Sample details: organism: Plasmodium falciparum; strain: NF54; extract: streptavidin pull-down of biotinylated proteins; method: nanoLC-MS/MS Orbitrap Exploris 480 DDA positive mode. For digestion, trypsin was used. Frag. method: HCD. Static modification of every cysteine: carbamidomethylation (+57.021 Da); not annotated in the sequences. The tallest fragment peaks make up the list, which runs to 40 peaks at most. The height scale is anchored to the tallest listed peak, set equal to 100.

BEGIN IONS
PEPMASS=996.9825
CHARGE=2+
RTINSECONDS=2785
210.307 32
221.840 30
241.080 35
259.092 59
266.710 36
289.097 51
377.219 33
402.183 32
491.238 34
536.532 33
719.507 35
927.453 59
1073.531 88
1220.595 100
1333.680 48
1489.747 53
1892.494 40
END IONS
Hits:
1. EELCQLFFFNEFIEK, 90%
Modified residues: only the fixed ones
Chemical formula: C94H133N19O27S
Precursor mass error: +8.3 ppm
Matched intensity: 52%
Cleavages seen: 4 of 14
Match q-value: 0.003
Precursor neutral mass: 1991.950 Da
Identified fragments: b2-18 = 241.080; b2 = 259.092; CQ internal = 289.097; LCQ internal = 402.183; y8 = 1073.531; y9 = 1220.595; y10 = 1333.680